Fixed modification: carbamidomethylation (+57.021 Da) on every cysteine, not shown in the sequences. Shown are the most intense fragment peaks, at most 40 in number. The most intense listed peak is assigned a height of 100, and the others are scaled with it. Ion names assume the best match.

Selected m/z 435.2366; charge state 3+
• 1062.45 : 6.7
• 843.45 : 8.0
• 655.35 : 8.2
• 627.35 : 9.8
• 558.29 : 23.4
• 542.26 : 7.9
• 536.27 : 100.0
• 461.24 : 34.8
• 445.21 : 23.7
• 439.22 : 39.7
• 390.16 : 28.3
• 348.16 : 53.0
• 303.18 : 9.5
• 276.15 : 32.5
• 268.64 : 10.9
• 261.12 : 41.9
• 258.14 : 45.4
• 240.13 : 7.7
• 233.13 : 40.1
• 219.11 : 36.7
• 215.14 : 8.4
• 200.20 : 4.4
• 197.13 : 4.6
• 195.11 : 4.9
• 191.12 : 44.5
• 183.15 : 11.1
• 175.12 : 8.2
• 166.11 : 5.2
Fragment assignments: 276.15 is y2 | 439.22 is y3 | 536.27 is y4 | 268.64 is y4^2+ | 843.45 is y7 | 219.11 is b2 | 348.16 is b3 | 461.24 is b4 | 558.29 is b5 | 655.35 is b6 | 258.14 is y2-H2O | 191.12 is a2 | 627.35 is a6 | 195.11 is PP internal | 233.13 is PY-CO internal | 261.12 is PY internal | 390.16 is PYE internal
Call: AFELPPLPYEK (very strong, 99%)
Calculated monoisotopic mass: 1302.6860 Da; Bonds covered: 8 of 10; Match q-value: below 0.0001; Order not fixed by the main ion series: A1-F2, E10-K11

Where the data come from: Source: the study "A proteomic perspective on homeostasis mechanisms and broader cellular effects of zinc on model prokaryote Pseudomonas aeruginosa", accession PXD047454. Source organism: Pseudomonas aeruginosa PAO1. Proteomic study of how zinc availability affects Pseudomonas aeruginosa, comparing cultures grown in M9 minimal medium with or without 14.2 µM added Zn2+. Strain MPAO1 and a cntM knockout unable to make the zinc-complexing metabolite pseudopaline were used, with biological triplicates analysed by both DDA and DIA. Conditions of this sample: material: cells; medium: M9 minimal medium; time: 16 h (mid-log phase). Proteins were proteolysed with trypsin. Mass spectrometer: Q Exactive.